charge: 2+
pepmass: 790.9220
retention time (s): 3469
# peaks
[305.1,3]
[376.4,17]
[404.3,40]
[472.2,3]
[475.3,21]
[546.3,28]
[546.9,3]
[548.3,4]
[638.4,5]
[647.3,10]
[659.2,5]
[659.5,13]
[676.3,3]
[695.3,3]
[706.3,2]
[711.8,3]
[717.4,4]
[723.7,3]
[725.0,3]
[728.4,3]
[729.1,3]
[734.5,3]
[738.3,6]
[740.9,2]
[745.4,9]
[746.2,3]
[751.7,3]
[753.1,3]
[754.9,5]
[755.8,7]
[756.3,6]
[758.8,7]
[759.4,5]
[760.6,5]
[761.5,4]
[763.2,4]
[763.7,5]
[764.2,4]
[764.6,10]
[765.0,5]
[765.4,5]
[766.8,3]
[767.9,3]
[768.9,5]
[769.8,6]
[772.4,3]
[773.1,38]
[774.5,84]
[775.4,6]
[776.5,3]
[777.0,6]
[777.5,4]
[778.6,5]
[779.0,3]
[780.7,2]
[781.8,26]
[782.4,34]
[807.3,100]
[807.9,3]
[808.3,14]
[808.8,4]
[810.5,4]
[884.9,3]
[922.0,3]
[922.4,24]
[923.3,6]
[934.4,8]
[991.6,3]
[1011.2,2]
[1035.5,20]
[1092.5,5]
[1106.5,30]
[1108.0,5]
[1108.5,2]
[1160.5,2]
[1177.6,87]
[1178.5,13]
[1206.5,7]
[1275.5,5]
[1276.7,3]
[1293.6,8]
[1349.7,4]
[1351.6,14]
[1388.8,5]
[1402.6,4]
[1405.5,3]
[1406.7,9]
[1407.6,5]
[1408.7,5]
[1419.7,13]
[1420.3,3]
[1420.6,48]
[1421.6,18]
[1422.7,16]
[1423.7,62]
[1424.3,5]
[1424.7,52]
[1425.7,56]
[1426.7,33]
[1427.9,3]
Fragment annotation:
647.3,y6
807.3,y7
922.4,y8
1035.5,y9
1106.5,y10
1177.6,y11
404.3,b1
475.3,b2
546.3,b3
659.5,b4
774.5,b5
934.4,b6
991.6,b7
1092.5,b8
1206.5,b9
1293.6,b10
1406.7,b11
472.2,y4-17
1160.5,y11-17
1275.5,b10-18
1388.8,b11-18
376.4,a1
781.8,p-18^2
775.4,b5 13C
923.3,y8 13C
1178.5,y11 13C
1407.6,b11 13C
Possible identities:
- (tmtpro)-VAAIDC(cam)GTNSIR (prob. 99%)
PTMs: a TMTpro tag on the N-terminus and carbamidomethylation on C6
Formula: C59[13C]7H114N18[15N]2O22S
Monoisotopic mass: 1579.8313 Da
Error: -1.2 ppm
Share of listed intensity explained: 47%
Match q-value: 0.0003
Protein: Exopolyphosphatase (KY5_3290c, A0A291Q9R7)
Measured neutral mass: 1579.829 Da

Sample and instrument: This sample is of Streptomyces formicae origin. Protein cleavage by trypsin. The spectra come from Orbitrap Eclipse, and fragmentation was by CID. Fragment m/z values are accurate only to about 0.5.